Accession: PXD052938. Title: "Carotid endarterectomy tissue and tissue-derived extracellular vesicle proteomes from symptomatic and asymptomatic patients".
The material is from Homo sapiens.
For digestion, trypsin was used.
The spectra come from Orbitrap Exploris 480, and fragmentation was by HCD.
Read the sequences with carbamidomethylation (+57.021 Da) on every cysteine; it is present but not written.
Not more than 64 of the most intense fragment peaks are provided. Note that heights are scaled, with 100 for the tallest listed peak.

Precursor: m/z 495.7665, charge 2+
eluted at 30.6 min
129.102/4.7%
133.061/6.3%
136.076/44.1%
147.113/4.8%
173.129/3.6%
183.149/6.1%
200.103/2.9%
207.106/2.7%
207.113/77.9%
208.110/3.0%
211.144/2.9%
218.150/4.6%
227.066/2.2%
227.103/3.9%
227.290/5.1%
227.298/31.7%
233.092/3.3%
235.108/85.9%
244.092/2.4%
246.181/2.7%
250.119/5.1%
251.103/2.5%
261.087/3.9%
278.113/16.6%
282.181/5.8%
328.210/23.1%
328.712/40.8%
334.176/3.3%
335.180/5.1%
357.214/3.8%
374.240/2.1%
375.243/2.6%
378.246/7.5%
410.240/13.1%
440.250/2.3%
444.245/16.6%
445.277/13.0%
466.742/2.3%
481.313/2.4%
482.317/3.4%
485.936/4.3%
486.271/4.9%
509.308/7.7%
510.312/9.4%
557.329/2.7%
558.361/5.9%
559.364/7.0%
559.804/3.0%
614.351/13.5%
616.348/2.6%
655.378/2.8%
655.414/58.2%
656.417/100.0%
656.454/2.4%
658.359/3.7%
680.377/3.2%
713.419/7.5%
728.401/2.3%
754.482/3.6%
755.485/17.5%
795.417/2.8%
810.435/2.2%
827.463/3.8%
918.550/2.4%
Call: YNVGLPEAK
Match confidence: 98%
Could also be: none
Mods: none | Molecular formula: C45H71N11O14 | Monoisotopic mass: 989.5182 Da | Matched intensity: 18% | Bond coverage: 7 of 8 | Source protein: Integrin alpha-2 (ITGA2, P17301) | Protein positions: 30-38 | Precursor neutral mass: 989.518 Da | Cleavage: one end was not made by the enzyme
Peaks accounted for:
129.102/4.7% [y1-H2O]
133.061/6.3% [?]
136.076/44.1% [Y immonium]
147.113/4.8% [y1]
173.129/3.6% [?]
183.149/6.1% [?]
200.103/2.9% [?]
207.106/2.7% [?]
207.113/77.9% [?]
208.110/3.0% [?]
211.144/2.9% [?]
218.150/4.6% [y2]
227.066/2.2% [?]
227.103/3.9% [?]
227.290/5.1% [?]
227.298/31.7% [?]
233.092/3.3% [?]
235.108/85.9% [?]
244.092/2.4% [?]
246.181/2.7% [?]
250.119/5.1% [a2]
251.103/2.5% [?]
261.087/3.9% [b2-NH3]
278.113/16.6% [b2]
282.181/5.8% [?]
328.210/23.1% [?]
328.712/40.8% [?]
334.176/3.3% [?]
335.180/5.1% [?]
357.214/3.8% [y7++]
374.240/2.1% [?]
375.243/2.6% [?]
378.246/7.5% [?]
410.240/13.1% [?]
440.250/2.3% [?]
444.245/16.6% [y4]
445.277/13.0% [?]
466.742/2.3% [?]
481.313/2.4% [?]
482.317/3.4% [?]
485.936/4.3% [?]
486.271/4.9% [?]
509.308/7.7% [?]
510.312/9.4% [?]
557.329/2.7% [y5]
558.361/5.9% [?]
559.364/7.0% [?]
559.804/3.0% [?]
614.351/13.5% [y6]
616.348/2.6% [?]
655.378/2.8% [?]
655.414/58.2% [?]
656.417/100.0% [?]
656.454/2.4% [?]
658.359/3.7% [?]
680.377/3.2% [?]
713.419/7.5% [y7]
728.401/2.3% [?]
754.482/3.6% [?]
755.485/17.5% [?]
795.417/2.8% [?]
810.435/2.2% [y8-NH3]
827.463/3.8% [y8]
918.550/2.4% [?]